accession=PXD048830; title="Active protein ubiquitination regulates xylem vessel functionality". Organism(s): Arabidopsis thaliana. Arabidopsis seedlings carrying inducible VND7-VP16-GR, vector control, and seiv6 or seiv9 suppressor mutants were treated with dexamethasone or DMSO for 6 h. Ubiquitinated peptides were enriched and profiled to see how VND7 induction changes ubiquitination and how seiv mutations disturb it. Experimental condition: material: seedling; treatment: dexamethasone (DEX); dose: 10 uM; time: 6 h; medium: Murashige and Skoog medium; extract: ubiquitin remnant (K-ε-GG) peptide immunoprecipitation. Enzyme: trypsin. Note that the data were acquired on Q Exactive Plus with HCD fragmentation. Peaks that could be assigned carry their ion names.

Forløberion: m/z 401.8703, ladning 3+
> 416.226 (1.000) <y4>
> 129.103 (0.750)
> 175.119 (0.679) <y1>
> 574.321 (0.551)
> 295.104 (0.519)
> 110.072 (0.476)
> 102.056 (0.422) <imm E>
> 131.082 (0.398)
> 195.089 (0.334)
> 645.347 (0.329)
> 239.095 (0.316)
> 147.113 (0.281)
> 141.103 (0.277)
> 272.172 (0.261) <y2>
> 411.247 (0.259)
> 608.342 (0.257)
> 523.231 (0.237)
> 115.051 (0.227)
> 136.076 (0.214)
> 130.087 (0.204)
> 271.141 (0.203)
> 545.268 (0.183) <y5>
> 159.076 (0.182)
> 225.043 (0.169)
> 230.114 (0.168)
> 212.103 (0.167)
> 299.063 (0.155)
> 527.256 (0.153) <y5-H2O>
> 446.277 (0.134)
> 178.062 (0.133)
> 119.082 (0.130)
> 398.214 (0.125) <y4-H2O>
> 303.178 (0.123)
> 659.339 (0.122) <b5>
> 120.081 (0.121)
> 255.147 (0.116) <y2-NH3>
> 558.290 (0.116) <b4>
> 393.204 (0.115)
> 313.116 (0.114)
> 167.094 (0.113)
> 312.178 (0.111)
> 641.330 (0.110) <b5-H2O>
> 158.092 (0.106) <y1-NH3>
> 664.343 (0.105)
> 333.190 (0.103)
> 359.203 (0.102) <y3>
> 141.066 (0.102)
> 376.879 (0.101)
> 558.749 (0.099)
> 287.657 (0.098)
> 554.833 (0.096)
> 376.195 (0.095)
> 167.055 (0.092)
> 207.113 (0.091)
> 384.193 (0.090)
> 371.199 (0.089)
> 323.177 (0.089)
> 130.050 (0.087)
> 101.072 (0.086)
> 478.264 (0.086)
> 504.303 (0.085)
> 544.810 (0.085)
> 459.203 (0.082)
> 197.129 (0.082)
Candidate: LK[+114.0429]SDTEGSPR
Conf.: confident, 99%
Theoretical neutral mass: 1202.5891 Da
Explained intensity: 27%
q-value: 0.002
Neutral mass: 1202.589 Da